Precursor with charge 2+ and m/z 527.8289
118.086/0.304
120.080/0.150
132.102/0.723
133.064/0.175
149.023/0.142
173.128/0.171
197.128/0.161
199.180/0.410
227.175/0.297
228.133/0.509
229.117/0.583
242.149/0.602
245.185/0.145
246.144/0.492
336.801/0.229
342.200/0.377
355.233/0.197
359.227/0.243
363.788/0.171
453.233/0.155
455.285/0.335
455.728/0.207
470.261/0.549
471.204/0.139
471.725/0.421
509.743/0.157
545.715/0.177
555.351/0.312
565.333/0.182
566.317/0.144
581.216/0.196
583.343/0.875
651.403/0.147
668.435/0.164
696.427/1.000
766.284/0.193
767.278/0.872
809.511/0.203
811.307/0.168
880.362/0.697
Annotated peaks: 696.427 (b6) | 583.343 (b5) | 242.149 (internal LQ) | 229.117 (y2-NH3) | 470.261 (b4) | 228.133 (y2-H2O) | 246.144 (y2) | 199.180 (a2) | 342.200 (y3-NH3) | 455.285 (y4-NH3) | 555.351 (a5) | 118.086 (y1) | 227.175 (b2) | 359.227 (y3) | 809.511 (b7) | 355.233 (b3) | 565.333 (b5-H2O) | 668.435 (a6) | 453.233 (b4-NH3) | 566.317 (b5-NH3)
Candidate peptides: {"LLQDIILQV": "very high, 99%"}
Modified residues: none
Molecular formula: C49H87N11O14
Precursor error: -0.1 ppm
Intensity explained: 59%
Bond coverage: 7 of 8
Source protein: F-box/LRR-repeat protein 3 (FBXL3, Q9UKT7)
Position in protein: 39-47
Organism: Homo sapiens
Order taken from the database: none

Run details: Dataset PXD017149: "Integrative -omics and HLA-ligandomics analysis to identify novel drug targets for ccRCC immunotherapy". Material from Homo sapiens was analysed. Conditions of this sample: material: tumor tissue; clinical group: clear cell renal cell carcinoma; extract: HLA class I peptides (W6/32 immunoprecipitation). The spectra come from peptides that were not subjected to protease digestion. Instrument and fragmentation method: LTQ Orbitrap, HCD.